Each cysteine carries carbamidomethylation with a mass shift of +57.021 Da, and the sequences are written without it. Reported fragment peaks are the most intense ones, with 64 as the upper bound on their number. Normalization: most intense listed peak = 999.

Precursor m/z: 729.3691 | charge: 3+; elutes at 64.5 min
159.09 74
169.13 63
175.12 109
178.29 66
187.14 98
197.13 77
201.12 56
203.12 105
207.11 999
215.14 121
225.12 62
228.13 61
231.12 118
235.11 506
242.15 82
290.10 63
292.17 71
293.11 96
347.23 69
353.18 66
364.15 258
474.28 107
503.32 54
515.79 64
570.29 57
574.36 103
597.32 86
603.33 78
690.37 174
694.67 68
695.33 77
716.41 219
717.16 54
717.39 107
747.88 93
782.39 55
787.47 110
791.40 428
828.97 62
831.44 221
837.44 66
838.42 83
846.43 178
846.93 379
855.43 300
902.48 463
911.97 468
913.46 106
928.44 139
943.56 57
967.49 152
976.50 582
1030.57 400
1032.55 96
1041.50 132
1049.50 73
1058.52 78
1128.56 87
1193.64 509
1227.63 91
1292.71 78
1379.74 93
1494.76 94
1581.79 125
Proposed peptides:
1. AYELQSDSVYKADLEWLR 0.90
Modified residues: none
Formula: C99H148N24O32
Monoisotopic mass: 2185.0691 Da
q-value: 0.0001
Protein match: Nebulin (Neb, A0A571BF58)
Protein positions: 4099-4116
Taxon: Mus musculus
Observed mass: 2185.085 Da
Peak identities: W immonium 159.09; y1 175.12; a2 207.11; b2 235.11; int(LQ) 242.15; int(SDS) 290.10; int(YK) 292.17; int(YE) 293.11; b3 364.15; y3 474.28; y8++ 515.79; y9++ 597.32; y4 603.33; y11++ 690.37; y5 716.41; y12++ 747.88; y13-H2O++ 782.39; y13++ 791.40; y6 831.44; y14-H2O++ 846.43; y14-NH3++ 846.93; y14++ 855.43; y7 902.48; y15++ 911.97; y16-H2O++ 967.49; y16++ 976.50; y8 1030.57; y9 1193.64; y10 1292.71; y11 1379.74; y12 1494.76; y13 1581.79

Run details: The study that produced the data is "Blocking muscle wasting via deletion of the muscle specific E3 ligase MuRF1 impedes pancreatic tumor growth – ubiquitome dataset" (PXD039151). The sample was prepared from Mus musculus. The sample: material: tibialis anterior muscle (pooled); extract: diGly (K-ε-GG) ubiquitin remnant peptide enrichment. Digestion was done with trypsin. The spectra come from Orbitrap Fusion Lumos, and fragmentation was by HCD.